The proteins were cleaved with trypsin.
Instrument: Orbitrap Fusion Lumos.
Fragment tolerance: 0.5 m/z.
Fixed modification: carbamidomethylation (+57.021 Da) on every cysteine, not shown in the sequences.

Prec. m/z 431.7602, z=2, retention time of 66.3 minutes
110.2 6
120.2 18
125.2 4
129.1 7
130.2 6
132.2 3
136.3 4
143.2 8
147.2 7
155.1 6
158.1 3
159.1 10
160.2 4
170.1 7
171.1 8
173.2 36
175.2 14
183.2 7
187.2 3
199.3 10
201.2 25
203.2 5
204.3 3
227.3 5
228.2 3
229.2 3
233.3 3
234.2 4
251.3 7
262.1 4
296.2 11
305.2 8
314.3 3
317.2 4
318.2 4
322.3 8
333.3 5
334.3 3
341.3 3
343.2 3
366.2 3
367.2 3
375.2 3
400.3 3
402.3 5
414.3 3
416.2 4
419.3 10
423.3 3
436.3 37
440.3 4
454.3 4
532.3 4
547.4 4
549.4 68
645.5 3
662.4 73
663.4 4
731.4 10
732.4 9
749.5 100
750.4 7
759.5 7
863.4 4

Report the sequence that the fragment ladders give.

The precursor's neutral mass is 861.506 Da, given m/z 431.7602 and charge 2+.

Stepping through the y ions from the C-terminus, beginning from water plus a proton (19.018):
y1 175.2: +156.2 = R
y2 322.3: +147.1 = F
y3 436.3: +114.0 = N
y4 549.4: +113.1 = L/I
y5 662.4: +113.0 = L/I
y6 749.5: +87.1 = S
Gap from the last y ion to MH+: 113.0 = L/I

From a start of one proton (1.007), the b ions read from the N-terminal end:
b2 201.2: +200.2 = a gap consistent with A + E, or L/I + S, or T + V
b3 314.3: +113.1 = L/I

Match = LSLLNFR, mass (calc.) = 861.507 Da. These steps cannot tell L from I.

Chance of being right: 99%
Ions assigned: 749.5 y6 | 662.4 y5 | 549.4 y4 | 436.3 y3 | 173.2 a2 | 201.2 b2 | 120.2 immonium F | 175.2 y1 | 296.2 b3-H2O | 419.3 y3-NH3 | 731.4 y6-H2O | 322.3 y2 | 305.2 y2-NH3 | 183.2 b2-H2O | 750.4 y6 isotope | 663.4 y5 isotope | 532.3 y4-NH3 | 314.3 b3 | 645.5 y5-NH3